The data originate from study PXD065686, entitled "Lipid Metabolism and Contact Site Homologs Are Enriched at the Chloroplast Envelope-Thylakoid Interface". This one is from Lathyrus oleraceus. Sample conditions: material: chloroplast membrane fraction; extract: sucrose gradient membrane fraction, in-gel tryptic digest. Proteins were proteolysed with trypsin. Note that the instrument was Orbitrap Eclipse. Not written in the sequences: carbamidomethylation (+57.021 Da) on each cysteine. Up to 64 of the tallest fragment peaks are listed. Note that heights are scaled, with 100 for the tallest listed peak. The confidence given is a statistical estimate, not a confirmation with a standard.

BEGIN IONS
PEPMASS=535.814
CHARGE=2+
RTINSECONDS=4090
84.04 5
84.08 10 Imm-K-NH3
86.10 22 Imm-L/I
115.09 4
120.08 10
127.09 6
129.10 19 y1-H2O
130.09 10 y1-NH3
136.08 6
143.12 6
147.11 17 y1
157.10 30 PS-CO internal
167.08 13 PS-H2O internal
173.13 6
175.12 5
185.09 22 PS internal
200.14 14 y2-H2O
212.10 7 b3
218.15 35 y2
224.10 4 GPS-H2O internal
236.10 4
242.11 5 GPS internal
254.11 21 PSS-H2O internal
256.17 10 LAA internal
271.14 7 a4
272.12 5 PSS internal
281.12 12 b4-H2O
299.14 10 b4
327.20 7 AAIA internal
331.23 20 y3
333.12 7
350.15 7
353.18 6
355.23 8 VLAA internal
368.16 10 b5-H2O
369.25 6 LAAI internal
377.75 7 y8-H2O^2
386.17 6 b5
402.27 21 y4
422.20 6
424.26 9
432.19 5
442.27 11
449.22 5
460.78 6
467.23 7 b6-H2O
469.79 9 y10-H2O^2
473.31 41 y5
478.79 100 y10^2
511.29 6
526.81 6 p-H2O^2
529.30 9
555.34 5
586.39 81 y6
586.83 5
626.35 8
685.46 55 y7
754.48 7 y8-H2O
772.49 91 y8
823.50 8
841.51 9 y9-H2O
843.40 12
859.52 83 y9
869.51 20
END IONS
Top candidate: GGPSSVLAAIAK
Match probability: 0.99
PTMs: none; Chemical formula: C47H83N13O15; Calculated mass: 1069.6132 Da; Share of listed intensity explained: 82%; Bonds covered: 10 of 11; Protein: GDT1 family protein (KIW84_061298, A0A9D4W3E5); Species: Pisum sativum; Residues the ladder does not order: none